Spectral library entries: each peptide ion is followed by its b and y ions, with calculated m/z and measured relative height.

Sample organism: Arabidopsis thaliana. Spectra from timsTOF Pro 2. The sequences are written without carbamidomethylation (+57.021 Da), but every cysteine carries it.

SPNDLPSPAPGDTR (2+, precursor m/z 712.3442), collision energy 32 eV
414.162 32% b4; 527.246 68% b5; 545.268 49% y5; 711.331 75% b7; 713.358 63% y7;
800.390 56% y8; 879.421 40% b9; 897.442 100% y9; 1125.553 29% y11

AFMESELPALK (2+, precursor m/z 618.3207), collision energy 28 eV
350.153 43% b3; 428.287 100% y4; 479.196 39% b4; 541.371 58% y5; 670.413 86% y6;
757.445 39% y7; 886.488 89% y8; 1017.529 79% y9

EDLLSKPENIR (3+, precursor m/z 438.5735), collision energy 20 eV
245.077 35% b2; 358.161 43% b3; 378.722 79% y6(2+); 402.246 41% y3; 422.238 73% y7(2+);
478.780 100% y8(2+); 531.289 10% y4; 535.322 92% y9(2+); 628.341 56% y5; 756.436 46% y6;
843.468 42% y7

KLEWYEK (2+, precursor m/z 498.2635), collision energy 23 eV
242.186 29% b2; 371.229 22% b3; 439.219 35% y3; 557.308 12% b4; 625.298 45% y4;
720.372 23% b5; 754.341 100% y5; 849.414 2% b6; 867.425 21% y6

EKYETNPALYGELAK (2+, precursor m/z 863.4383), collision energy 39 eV
258.145 62% b2; 331.234 79% y3; 421.208 91% b3; 517.298 100% y5; 550.251 67% b4;
680.361 47% y6; 765.341 57% b6; 793.445 16% y7; 933.431 34% b8; 961.535 45% y9;
1176.626 33% y11; 1305.668 62% y12

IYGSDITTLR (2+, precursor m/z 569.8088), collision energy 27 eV
490.298 13% y4; 536.235 56% b5; 603.382 43% y5; 718.409 41% y6; 805.441 42% y7;
862.463 63% y8; 1025.526 100% y9

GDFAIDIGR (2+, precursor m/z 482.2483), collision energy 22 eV
345.224 50% y3; 391.161 74% b4; 460.251 100% y4; 504.245 54% b5; 573.336 28% y5;
644.373 43% y6; 791.441 70% y7

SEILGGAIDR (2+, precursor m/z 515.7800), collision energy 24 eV
217.082 66% b2; 330.166 34% b3; 474.267 45% y4; 531.289 60% y5; 588.310 57% y6;
628.330 31% b7; 701.394 100% y7; 814.478 31% y8

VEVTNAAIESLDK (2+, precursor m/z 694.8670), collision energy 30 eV
328.187 100% b3; 375.224 61% y3; 429.234 59% b4; 462.256 47% y4; 591.298 47% y5;
614.314 77% b6; 685.352 80% b7; 704.383 56% y6; 775.420 59% y7; 798.436 59% b8;
846.457 55% y8; 960.500 53% y9; 1061.547 54% y10; 1160.616 57% y11

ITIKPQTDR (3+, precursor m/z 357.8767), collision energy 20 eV
372.704 83% y6(2+); 391.194 75% y3; 479.769 100% y8(2+); 519.252 84% y4; 616.305 94% y5;
744.400 97% y6

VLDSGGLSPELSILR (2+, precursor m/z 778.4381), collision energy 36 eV
415.219 62% b4; 488.319 51% y4; 529.262 95% b6; 601.403 73% y5; 642.346 52% b7;
730.446 100% y6; 827.499 95% y7; 914.531 93% y8; 1027.615 19% y9; 1068.557 18% b11;
1084.636 55% y10; 1141.658 44% y11; 1228.690 52% y12; 1343.717 56% y13

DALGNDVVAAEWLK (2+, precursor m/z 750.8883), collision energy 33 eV
446.276 49% y3; 575.319 28% y4; 646.356 40% y5; 717.393 71% y6; 784.384 100% b8;
816.461 87% y7; 915.530 61% y8; 1030.557 46% y9; 1201.621 22% y11; 1241.580 25% b12